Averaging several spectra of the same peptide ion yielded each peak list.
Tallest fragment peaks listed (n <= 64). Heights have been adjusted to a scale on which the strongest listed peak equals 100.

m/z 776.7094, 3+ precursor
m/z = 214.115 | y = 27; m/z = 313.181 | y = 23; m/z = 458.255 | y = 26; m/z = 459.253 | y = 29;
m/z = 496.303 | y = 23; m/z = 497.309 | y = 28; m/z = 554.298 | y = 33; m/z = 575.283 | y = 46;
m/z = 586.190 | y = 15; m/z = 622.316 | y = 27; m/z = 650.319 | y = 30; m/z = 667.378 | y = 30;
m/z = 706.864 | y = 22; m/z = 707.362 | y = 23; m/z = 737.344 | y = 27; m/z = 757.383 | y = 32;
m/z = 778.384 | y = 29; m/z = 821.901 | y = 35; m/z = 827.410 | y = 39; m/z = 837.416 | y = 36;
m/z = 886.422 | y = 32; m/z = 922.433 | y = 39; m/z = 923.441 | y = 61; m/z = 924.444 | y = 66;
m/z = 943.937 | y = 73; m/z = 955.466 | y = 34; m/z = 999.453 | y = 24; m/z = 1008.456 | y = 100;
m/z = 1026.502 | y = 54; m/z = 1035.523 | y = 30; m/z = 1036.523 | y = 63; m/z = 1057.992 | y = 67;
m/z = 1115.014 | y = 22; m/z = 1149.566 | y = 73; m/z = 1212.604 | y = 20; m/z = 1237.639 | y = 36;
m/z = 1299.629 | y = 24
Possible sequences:
1. VNVEDEETLSSVAQC[+57.0215]IEHLR [confident, 99%]
Modifications: carbamidomethylation on C15
Molecular formula: C96H158N28O37S
Monoisotopic mass: 2327.1063 Da
Residues whose order the peaks leave open: S11-V12, E17-R20
Fragment assignments: 214.115: b2, 313.181: b3, 554.298: y4, 650.319: y11(2+), 667.378: y5, 706.864: y12(2+), 707.362: y12(2+) 13C, 757.383: y13(2+), 821.901: y14(2+), 827.410: y6, 886.422: y15(2+), 943.937: y16(2+), 955.466: y7, 999.453: y17-H2O(2+), 1008.456: y17(2+), 1026.502: y8, 1057.992: y18(2+), 1115.014: y19(2+), 1212.604: y10, 1299.629: y11

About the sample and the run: Source species: Zea mays. Frag. method: CID.